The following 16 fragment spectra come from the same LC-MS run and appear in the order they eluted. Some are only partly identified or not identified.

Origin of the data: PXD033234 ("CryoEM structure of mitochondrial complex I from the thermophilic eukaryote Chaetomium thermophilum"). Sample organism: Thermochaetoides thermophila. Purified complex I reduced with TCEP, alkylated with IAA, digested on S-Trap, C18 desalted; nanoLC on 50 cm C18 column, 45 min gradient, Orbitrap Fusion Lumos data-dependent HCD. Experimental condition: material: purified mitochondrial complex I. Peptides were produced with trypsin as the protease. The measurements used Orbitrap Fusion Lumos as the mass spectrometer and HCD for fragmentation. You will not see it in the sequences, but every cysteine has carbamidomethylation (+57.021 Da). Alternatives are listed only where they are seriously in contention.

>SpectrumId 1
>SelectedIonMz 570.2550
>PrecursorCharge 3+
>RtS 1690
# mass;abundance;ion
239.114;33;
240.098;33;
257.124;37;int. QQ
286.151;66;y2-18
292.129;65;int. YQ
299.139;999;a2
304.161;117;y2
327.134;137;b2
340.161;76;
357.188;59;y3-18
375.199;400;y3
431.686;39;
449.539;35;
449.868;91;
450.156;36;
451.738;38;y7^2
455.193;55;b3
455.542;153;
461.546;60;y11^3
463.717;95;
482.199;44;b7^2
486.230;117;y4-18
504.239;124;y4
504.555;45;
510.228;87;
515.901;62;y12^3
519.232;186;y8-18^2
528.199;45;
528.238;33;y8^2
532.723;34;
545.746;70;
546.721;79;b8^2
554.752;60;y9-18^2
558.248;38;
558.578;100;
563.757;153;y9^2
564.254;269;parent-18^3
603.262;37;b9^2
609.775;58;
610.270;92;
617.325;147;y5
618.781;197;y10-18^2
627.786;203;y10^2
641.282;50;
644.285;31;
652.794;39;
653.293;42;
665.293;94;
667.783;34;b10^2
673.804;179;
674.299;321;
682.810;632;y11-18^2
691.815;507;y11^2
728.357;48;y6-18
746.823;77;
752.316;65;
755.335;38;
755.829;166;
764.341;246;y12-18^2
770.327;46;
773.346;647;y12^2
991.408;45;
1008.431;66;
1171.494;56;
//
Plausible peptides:
#1 YYQQAERELEAER and an aluminium ion in place of three protons (+23.958 Da), position not fixed by the fragments (0.90)

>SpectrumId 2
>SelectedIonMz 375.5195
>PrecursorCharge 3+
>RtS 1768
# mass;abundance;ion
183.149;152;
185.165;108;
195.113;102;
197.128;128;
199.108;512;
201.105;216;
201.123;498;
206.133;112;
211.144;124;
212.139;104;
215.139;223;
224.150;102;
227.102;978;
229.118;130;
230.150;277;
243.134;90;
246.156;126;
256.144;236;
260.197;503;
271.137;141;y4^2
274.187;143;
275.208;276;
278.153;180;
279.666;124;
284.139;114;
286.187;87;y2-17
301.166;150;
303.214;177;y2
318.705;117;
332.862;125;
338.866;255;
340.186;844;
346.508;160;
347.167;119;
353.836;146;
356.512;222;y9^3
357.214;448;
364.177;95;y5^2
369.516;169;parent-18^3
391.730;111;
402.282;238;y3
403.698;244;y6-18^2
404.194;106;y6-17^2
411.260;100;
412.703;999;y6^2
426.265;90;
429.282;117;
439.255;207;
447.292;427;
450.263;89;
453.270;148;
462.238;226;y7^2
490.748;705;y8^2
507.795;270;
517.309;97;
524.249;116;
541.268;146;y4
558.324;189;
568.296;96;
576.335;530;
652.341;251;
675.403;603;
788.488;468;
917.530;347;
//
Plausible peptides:
#1 GSGVPWDVRK with an aluminium ion in place of three protons (+23.958 Da) (unlocalised) (0.90)

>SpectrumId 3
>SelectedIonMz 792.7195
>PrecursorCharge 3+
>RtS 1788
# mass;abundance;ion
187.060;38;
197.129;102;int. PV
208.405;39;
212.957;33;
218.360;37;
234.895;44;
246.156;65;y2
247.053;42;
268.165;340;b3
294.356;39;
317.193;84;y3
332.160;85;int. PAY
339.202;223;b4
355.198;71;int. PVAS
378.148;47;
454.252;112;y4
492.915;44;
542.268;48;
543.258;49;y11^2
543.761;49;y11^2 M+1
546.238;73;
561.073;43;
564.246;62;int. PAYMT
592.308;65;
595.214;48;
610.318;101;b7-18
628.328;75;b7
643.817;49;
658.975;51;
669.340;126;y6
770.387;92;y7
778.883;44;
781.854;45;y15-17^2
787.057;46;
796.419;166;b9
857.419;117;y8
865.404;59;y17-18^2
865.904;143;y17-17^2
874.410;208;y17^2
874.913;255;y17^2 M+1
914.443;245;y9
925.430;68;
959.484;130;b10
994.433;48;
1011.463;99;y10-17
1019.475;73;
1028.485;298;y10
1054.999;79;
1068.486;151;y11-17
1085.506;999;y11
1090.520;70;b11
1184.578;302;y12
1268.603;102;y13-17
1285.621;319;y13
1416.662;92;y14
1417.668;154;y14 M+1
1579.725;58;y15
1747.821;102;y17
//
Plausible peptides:
#1 APVASTTPAYMTVGNGSTSQHAAR via the M+1 peak (0.99)

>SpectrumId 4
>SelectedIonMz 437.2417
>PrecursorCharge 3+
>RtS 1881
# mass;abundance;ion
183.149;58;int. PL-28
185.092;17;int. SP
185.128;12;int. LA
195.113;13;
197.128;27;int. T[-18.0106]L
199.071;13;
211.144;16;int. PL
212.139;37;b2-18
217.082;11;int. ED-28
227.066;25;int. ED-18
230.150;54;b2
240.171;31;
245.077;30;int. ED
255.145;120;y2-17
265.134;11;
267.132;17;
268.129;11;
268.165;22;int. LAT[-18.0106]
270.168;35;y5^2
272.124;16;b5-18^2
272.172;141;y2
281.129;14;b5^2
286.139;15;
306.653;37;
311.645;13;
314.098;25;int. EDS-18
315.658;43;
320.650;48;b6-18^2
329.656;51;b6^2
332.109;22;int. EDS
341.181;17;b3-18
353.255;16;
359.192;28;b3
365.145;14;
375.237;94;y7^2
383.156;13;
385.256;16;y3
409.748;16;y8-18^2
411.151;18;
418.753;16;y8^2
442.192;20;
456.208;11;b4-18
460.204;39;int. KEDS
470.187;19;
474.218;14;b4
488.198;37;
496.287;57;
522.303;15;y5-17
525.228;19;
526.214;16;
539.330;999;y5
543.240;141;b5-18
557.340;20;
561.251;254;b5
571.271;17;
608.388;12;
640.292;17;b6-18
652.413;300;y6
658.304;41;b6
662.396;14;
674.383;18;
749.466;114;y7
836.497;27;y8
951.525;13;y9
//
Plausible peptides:
#1 TKEDSPLAT[-18.0106]LPR (0.90)

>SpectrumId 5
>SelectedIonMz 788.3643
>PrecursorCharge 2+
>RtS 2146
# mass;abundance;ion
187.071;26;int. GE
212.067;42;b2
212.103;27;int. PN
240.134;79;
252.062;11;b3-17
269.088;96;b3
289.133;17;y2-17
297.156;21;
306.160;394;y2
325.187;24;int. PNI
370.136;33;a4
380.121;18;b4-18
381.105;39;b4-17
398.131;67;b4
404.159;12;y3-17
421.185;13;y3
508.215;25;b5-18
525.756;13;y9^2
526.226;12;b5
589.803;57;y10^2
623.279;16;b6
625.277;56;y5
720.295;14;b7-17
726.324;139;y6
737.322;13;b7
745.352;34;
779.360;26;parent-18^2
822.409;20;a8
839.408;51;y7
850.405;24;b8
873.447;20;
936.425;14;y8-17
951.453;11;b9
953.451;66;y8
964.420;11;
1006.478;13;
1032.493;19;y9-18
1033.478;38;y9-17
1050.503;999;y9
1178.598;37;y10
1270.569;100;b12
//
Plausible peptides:
#1 N[-17.0265]NGEKPNITGFDMR (0.35)
#2 NN[-17.0265]GEKPNITGFDMR (0.35)

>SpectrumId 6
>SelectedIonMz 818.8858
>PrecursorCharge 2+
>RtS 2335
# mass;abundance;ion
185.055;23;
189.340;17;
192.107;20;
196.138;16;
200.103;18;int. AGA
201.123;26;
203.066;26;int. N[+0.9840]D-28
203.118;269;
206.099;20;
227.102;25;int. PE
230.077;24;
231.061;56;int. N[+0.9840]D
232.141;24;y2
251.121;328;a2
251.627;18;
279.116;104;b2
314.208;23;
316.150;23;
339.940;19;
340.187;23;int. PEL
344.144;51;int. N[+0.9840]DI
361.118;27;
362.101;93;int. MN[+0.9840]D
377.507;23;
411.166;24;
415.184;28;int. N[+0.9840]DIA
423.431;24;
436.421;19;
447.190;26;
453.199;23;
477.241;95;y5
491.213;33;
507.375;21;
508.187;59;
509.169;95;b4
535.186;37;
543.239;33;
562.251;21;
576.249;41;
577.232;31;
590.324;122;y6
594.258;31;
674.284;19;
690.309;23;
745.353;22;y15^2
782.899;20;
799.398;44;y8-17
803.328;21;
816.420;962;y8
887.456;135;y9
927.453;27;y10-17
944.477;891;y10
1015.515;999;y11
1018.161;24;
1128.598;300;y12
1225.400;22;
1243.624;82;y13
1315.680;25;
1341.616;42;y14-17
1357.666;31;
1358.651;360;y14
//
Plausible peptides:
#1 FMN[+0.9840]DIAGAPELGSTGR (0.99)

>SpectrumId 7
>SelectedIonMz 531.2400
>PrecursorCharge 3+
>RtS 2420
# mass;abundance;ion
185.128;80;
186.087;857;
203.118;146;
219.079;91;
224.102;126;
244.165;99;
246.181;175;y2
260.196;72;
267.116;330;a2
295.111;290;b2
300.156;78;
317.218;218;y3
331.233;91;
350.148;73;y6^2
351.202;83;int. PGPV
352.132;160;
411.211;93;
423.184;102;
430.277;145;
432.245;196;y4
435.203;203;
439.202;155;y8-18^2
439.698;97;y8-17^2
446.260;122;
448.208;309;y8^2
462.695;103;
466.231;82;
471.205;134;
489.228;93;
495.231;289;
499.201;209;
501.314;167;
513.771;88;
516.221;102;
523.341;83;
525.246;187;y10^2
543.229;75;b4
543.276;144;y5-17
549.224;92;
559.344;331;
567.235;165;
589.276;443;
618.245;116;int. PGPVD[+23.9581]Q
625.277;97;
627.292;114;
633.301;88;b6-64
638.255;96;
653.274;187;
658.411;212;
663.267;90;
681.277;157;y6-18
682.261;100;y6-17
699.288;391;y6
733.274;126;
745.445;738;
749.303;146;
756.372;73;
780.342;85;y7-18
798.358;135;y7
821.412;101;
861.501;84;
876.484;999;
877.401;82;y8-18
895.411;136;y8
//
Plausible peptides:
#1 M[+15.9949]FTFPGPVDQDAVK, carrying an aluminium ion in place of three protons (+23.958 Da) at an undetermined site (0.90)

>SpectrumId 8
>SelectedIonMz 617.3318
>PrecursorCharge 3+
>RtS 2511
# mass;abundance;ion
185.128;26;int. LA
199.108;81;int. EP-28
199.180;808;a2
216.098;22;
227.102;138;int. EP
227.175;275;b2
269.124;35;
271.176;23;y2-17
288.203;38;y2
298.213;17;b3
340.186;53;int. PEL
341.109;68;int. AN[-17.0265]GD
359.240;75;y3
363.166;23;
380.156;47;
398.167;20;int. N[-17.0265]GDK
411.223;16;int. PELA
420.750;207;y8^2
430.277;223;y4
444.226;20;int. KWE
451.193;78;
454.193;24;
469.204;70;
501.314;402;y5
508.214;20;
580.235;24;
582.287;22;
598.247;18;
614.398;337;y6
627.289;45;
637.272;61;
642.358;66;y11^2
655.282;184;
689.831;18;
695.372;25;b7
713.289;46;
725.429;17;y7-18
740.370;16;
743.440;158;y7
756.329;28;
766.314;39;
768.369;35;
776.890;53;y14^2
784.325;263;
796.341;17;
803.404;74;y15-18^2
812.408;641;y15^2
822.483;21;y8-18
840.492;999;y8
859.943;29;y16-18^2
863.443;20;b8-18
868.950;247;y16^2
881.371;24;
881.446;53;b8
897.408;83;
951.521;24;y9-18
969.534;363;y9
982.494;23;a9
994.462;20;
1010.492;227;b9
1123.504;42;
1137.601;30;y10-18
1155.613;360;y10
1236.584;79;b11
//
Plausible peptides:
#1 LLAN[-17.0265]GDKWEPELAAAIR (0.70)

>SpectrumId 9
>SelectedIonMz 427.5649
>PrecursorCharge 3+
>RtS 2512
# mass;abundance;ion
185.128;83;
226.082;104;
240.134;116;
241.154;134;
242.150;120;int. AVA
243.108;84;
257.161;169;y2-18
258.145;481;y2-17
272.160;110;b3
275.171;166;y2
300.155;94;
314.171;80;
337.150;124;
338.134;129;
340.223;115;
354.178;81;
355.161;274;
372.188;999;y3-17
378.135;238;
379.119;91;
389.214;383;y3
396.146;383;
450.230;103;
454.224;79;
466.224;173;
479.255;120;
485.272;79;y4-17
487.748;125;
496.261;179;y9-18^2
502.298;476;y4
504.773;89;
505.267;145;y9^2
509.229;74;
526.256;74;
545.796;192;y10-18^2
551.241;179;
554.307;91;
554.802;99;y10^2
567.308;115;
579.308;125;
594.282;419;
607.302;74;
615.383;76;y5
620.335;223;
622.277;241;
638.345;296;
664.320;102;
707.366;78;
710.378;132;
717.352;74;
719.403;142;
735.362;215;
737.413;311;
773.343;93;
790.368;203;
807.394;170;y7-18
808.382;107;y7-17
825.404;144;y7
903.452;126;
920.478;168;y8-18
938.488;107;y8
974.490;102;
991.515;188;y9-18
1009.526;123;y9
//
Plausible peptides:
#1 TAVALDAILNQK with an aluminium ion in place of three protons (+23.958 Da) (unlocalised) (0.90)

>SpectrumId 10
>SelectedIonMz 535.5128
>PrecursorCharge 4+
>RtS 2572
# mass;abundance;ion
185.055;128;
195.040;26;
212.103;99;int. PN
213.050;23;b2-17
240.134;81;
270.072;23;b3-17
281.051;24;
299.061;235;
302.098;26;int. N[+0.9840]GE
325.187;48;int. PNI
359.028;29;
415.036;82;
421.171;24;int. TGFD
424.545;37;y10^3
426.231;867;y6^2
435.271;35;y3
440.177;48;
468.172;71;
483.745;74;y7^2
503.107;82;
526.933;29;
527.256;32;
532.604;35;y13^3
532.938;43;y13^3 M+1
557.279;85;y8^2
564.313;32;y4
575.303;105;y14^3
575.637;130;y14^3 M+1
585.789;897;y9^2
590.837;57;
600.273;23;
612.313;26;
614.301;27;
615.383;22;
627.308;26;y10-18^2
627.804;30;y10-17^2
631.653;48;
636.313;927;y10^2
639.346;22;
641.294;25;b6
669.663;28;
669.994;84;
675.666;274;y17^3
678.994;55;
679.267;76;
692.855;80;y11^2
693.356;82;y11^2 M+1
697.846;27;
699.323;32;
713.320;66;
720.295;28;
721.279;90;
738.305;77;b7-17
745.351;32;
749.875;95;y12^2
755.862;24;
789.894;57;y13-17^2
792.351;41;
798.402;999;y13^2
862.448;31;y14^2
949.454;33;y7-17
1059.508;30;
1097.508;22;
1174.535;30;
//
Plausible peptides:
#1 NN[+0.9840]GEKPNITGFDMREFLR (0.90)
#2 N[+0.9840]NGEKPNITGFDMREFLR (0.10)

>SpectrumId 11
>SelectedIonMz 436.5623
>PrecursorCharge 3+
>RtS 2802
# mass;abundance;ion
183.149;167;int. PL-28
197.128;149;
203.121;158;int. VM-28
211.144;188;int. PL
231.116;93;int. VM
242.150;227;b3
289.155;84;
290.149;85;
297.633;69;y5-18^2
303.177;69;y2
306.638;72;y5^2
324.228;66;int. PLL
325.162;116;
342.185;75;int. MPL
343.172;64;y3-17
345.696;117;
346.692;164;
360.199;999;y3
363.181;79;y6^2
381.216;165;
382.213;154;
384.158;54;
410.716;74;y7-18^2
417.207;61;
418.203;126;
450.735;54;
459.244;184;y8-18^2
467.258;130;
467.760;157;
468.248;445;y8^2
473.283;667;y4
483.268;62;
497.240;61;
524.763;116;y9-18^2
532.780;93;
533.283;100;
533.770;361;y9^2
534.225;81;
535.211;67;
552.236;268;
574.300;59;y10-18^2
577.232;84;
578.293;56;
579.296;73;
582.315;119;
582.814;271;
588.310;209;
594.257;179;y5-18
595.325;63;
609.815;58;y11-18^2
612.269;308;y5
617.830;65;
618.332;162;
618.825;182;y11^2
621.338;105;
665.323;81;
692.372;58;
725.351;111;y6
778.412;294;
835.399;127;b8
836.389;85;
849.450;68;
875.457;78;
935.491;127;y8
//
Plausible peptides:
#1 AAVMPLLDLGQR plus an aluminium ion in place of three protons (+23.958 Da), site not determined (0.90)

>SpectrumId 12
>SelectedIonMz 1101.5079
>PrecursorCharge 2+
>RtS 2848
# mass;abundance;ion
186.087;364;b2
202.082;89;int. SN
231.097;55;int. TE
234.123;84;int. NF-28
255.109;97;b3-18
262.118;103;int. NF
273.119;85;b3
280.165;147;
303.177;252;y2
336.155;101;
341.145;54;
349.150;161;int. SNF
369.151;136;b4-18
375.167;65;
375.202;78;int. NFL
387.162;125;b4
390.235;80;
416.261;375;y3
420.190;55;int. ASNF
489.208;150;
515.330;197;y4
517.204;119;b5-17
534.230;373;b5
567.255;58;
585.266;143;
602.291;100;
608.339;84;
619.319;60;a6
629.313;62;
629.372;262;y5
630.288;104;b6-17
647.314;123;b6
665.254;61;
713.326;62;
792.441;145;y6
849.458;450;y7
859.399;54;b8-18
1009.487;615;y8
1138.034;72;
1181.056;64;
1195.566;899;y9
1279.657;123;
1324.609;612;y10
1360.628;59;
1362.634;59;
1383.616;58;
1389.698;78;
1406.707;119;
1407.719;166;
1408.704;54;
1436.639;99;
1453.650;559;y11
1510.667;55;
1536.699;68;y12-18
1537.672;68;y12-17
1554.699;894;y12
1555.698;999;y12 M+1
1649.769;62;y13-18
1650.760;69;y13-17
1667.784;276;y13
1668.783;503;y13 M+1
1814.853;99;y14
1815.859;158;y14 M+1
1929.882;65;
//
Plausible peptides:
#1 NASNFLTEEWCGYNVLQR via the M+1 peak (0.99)

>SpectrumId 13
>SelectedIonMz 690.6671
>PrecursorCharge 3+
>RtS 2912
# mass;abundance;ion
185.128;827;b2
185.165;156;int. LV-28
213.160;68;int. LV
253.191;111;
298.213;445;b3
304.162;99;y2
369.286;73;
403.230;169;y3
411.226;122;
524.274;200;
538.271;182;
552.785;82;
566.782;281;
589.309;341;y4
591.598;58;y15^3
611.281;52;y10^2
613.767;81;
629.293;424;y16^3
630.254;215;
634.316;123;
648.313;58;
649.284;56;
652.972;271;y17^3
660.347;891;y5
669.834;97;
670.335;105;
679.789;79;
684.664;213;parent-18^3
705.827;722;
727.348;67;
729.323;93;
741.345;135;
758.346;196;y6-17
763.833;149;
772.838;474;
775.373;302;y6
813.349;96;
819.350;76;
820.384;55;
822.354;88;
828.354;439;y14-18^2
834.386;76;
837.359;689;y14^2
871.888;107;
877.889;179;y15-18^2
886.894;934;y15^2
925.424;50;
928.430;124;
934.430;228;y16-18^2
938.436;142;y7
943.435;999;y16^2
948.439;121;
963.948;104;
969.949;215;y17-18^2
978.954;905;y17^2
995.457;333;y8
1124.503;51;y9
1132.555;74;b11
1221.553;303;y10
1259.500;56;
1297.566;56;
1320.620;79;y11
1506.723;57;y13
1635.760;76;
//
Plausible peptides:
#1 LALVESVVPEGYDAWVER with a calcium ion in place of two protons (+37.947 Da); the site is not settled (0.90)

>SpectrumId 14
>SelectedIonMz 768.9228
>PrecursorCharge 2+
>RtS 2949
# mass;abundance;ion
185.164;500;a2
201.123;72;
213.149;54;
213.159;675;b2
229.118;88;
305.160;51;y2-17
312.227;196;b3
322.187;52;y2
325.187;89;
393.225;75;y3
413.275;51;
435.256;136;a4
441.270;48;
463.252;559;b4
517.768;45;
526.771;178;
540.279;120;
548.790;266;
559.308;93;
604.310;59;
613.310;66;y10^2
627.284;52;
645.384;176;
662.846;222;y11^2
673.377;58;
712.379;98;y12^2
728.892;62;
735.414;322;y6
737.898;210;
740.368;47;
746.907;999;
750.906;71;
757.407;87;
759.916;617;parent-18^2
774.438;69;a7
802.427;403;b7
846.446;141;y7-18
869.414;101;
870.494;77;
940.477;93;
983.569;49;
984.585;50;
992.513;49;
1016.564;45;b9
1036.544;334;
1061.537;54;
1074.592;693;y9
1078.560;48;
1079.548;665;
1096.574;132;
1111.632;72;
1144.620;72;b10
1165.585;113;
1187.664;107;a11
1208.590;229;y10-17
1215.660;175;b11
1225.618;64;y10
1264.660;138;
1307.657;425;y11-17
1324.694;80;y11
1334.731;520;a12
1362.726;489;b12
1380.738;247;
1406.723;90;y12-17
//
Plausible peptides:
#1 IVVEPLELTQAFR with a sodium ion in place of a proton (+21.982 Da); the site is not settled (0.90)

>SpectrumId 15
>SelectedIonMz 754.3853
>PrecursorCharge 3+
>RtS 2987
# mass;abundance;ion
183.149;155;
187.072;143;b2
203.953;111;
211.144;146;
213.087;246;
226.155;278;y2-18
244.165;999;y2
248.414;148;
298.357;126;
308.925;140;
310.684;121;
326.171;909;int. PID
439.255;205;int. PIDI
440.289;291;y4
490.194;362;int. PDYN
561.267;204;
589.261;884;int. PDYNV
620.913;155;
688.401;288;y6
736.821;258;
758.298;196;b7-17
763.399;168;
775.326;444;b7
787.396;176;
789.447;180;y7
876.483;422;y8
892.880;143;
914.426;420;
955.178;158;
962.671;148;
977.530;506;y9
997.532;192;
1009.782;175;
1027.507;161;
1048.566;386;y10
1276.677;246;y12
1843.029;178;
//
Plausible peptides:
#1 N[+0.9840]APDYNVPIDIATSTFTPVPK (0.85)
#2 NAPDYN[+0.9840]VPIDIATSTFTPVPK (0.05)

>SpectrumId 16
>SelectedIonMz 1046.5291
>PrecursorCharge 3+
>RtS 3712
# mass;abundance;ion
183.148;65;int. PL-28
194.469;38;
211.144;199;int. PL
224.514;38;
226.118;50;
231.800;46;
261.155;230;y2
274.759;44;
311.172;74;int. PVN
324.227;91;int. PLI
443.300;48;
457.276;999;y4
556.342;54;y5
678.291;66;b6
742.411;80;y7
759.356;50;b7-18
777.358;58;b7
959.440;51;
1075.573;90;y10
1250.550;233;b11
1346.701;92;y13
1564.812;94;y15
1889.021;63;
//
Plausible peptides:
#1 QYSPMAVNEMVPLIFAGVN[+0.9840]GYLDAVPVNK (0.90)